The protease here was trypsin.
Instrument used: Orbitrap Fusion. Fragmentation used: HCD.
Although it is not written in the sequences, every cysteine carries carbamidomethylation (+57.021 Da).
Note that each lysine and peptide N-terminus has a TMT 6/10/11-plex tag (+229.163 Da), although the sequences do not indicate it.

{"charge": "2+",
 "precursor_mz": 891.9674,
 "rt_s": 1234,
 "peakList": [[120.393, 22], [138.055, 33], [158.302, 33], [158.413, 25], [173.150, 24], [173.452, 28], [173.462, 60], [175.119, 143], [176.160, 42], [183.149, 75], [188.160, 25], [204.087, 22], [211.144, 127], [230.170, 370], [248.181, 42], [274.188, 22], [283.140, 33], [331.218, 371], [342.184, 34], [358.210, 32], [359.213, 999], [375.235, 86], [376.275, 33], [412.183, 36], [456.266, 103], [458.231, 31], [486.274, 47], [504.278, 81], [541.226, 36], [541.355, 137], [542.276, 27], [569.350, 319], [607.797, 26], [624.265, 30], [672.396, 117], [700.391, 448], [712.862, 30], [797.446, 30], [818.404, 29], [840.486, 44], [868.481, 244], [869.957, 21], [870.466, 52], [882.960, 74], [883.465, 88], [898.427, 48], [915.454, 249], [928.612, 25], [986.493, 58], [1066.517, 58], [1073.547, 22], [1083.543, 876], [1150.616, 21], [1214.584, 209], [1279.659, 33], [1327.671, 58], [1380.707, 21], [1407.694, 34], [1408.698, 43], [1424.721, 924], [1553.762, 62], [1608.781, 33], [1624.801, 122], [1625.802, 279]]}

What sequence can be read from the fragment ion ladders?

The precursor at m/z 891.9674 with charge 2+ has a neutral mass of 1781.920 Da.

y series, C-terminal end first, starting from the mass of water plus a proton (19.018):
y1 175.119: +156.101 = R
y2 274.188: +99.069 = V
y3 375.235: +101.047 = T
y4 504.278: +129.043 = E
y? 818.404: +314.126 = a gap (could be Q + W, in either order)
y? 915.454: +97.050 = P
y? 986.493: +71.039 = A
y? 1083.543: +97.050 = P
y? 1214.584: +131.041 = M
y? 1327.671: +113.087 = L/I
y? 1424.721: +97.050 = P
Last y ion to whole peptide (MH+): 358.21 = E with the terminal +229.16

Reading from the N-terminal end, the b series starts at a proton (1.007):
b1 359.213: +358.206 = E with the terminal +229.16
b2 456.266: +97.053 = P
b3 569.350: +113.084 = L/I
b4 700.391: +131.041 = M
b5 797.446: +97.055 = P
b6 868.481: +71.035 = A
b? 1150.616: +282.135 = an unassigned stretch
b? 1279.659: +129.043 = E
b? 1408.698: +129.039 = E
Difference between MH+ less water and the last b ion: 356.22 = an unassigned stretch

The complement of y 818.404 lies 185.09 from b 1150.616: a gap (could be A + N, or G + Q, in either order)

Together the steps give EPLMPAP[185.09 Da]EETVR, with each open stretch written as its mass. Any L could be I.

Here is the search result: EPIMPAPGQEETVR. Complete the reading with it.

The gap of 185.09 is GQ, calculated 185.080.
Whole peptide: calculated 1781.918 Da, measured 1781.920.

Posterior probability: 99%
Ion assignments: 175.119 -> y(1), 274.188 -> y(2), 375.235 -> y(3), 504.278 -> y(4), 818.404 -> y(7), 915.454 -> y(8), 458.231 -> y(8)(2+), 986.493 -> y(9), 1083.543 -> y(10), 542.276 -> y(10)(2+), 1214.584 -> y(11), 607.797 -> y(11)(2+), 1327.671 -> y(12), 1424.721 -> y(13), 712.862 -> y(13)(2+), 359.213 -> b(1), 456.266 -> b(2), 569.350 -> b(3), 700.391 -> b(4), 797.446 -> b(5), 868.481 -> b(6), 1150.616 -> b(9), 1279.659 -> b(10), 1408.698 -> b(11), 358.210 -> y(3)-17, 898.427 -> y(8)-17, 1066.517 -> y(10)-17, 1407.694 -> y(13)-17, 331.218 -> a(1), 541.355 -> a(3), 672.396 -> a(4), 840.486 -> a(6), 1380.707 -> a(11), 882.960 -> parent-18(2+), 183.149 -> internal PI-28, 211.144 -> internal PI, 283.140 -> internal PGQ, 342.184 -> internal PIM, 412.183 -> internal PGQE, 541.226 -> internal PGQEE, 230.170 -> intact tag, 883.465 -> parent-18(2+) iso1